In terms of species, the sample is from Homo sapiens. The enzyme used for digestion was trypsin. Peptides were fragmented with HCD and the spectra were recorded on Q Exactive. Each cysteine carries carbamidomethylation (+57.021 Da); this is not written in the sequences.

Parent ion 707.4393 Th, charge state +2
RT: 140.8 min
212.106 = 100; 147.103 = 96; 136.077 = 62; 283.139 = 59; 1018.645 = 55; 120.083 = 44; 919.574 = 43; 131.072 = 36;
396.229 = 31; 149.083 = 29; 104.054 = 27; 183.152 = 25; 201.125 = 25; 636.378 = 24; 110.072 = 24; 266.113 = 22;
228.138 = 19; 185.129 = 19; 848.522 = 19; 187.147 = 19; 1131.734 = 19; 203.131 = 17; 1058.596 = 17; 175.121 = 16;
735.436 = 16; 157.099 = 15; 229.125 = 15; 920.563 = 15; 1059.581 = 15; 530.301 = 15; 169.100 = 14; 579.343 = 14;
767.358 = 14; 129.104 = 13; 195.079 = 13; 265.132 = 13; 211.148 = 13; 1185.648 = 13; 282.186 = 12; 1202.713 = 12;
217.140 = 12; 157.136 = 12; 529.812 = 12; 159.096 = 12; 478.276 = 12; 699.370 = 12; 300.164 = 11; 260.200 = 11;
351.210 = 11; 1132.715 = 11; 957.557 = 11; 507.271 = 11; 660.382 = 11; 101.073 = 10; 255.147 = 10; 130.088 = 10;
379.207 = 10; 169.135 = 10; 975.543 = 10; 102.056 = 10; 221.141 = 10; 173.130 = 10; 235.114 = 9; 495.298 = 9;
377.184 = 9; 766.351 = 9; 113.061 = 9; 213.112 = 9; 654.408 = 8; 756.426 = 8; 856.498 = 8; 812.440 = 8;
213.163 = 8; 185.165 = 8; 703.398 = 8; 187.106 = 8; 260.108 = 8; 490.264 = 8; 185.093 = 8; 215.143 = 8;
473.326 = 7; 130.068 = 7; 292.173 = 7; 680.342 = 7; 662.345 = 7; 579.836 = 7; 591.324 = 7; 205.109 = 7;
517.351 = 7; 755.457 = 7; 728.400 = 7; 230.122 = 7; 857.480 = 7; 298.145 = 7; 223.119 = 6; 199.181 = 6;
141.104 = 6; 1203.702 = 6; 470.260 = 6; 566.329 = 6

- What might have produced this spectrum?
  NPAIVALVYNVLK (secure, 99%)

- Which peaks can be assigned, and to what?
  260.200	y2+
636.378	y5+
735.436	y6+
848.522	y7+
919.574	y8+
1018.645	y9+
1131.734	y10+
212.106	b2+
283.139	b3+
396.229	b4+
495.298	b5+
566.329	b6+
129.104	y1-H2O+
130.088	y1-NH3+
195.079	b2-NH3+
265.132	b3-H2O+
266.113	b3-NH3+
379.207	b4-NH3+
478.276	b5-NH3+
255.147	a3+
282.186	int. PAI
377.184	int. VYN
136.077	immonium Y

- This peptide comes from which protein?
  Serine/threonine-protein phosphatase 2A 56 kDa regulatory subunit epsilon isoform (PPP2R5E, Q16537), residues 400 to 412.

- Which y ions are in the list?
  y2, y5, y6, y7, y8, y9 and y10.